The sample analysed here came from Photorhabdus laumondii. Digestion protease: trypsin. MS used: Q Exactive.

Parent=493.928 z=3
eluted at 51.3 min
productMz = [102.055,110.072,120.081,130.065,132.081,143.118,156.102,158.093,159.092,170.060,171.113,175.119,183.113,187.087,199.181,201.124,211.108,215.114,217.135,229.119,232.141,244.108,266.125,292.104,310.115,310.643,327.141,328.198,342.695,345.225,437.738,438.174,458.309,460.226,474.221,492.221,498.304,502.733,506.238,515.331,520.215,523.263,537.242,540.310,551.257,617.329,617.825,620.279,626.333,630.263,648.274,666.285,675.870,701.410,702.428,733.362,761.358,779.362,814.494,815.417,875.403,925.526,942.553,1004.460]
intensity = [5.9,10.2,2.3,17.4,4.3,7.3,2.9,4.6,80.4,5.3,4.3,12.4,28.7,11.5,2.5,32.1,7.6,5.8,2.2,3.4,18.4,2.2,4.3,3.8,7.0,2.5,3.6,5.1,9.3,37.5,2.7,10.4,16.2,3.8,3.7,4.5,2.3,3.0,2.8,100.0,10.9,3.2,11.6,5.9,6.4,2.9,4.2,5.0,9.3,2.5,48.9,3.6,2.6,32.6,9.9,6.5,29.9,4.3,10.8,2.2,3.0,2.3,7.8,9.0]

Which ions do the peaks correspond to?
175.119 y(1)+; 232.141 y(2)+; 345.225 y(3)+; 458.309 y(4)+; 515.331 y(5)+; 701.410 y(6)+; 814.494 y(7)+; 942.553 y(8)+; 540.310 y(9)++; 626.333 y(11)++; 675.870 y(12)++; 229.119 b(2)+; 666.285 b(6)+; 779.362 b(7)+; 158.093 y(1)-NH3+; 215.114 y(2)-NH3+; 328.198 y(3)-NH3+; 498.304 y(5)-NH3+; 342.695 y(6)-NH3++; 925.526 y(8)-NH3+; 617.329 y(11)-H2O++; 617.825 y(11)-NH3++; 211.108 b(2)-H2O+; 520.215 b(5)-H2O+; 648.274 b(6)-H2O+; 761.358 b(7)-H2O+; 474.221 b(8)-H2O++; 1004.460 b(9)-H2O+; 502.733 b(9)-H2O++; 102.055 a(1)+; 201.124 a(2)+; 143.118 internal-GL-CO; 171.113 internal-GL; 244.108 internal-WG; 266.125 internal-HQ; 310.115 internal-GDH; 438.174 internal-GDHQ; 110.072 immonium H; 159.092 immonium W

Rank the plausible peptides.
EVGDHQLWGLLGR, probability 99%